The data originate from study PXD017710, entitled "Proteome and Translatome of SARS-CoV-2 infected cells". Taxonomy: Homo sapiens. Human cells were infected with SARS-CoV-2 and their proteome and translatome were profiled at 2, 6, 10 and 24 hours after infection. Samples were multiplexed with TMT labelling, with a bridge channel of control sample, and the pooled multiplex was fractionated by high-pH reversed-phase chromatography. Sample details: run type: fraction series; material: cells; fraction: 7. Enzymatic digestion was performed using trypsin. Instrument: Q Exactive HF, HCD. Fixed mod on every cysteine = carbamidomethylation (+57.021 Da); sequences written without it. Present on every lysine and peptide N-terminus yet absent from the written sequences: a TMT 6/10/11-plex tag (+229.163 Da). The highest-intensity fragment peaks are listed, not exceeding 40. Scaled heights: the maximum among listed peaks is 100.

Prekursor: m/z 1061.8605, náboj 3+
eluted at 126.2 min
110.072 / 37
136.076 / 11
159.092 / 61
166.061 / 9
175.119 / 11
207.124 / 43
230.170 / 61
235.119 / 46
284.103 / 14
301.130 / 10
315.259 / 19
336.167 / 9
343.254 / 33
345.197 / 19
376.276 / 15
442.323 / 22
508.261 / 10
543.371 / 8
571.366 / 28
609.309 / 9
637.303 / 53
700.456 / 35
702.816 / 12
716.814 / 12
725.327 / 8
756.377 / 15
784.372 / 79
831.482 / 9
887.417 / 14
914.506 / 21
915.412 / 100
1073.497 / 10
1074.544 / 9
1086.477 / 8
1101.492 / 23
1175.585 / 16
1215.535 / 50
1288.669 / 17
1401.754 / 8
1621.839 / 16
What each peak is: [(175.12, "y(1) +R"), (914.51, "y(9)"), (1074.54, "y(10) +C"), (1175.59, "y(11) +T"), (1288.67, "y(12) +L"), (1401.75, "y(13) +I"), (1621.84, "y(15) +GY"), (345.20, "b(1) +D"), (508.26, "b(2) +Y"), (637.30, "b(3) +E"), (784.37, "b(4) +F"), (915.41, "b(5) +M"), (1101.49, "b(6) +W"), (1215.54, "b(7) +N"), (725.33, "b(9)²⁺ +PH"), (716.81, "b(9)-NH3²⁺"), (609.31, "a(3)"), (756.38, "a(4)"), (887.42, "a(5)"), (1073.50, "a(6)"), (207.12, "int PH-CO"), (235.12, "int PH"), (301.13, "int WN"), (110.07, "immonium H"), (136.08, "immonium Y"), (159.09, "immonium W"), (230.17, "intact tag")]
Possible sequences:
* DYEFMWNPHLGYILTCPSNLGTGLR (0.99)
PTMs: only the fixed ones
Chemical formula: C142[13C]4H216N35[15N]O40S2
Calculated mass: 3182.5521 Da
Share of listed intensity explained: 78%
Bonds covered: 15 of 24
Protein match: Creatine kinase B-type (CKB, P12277)
Organism: Homo sapiens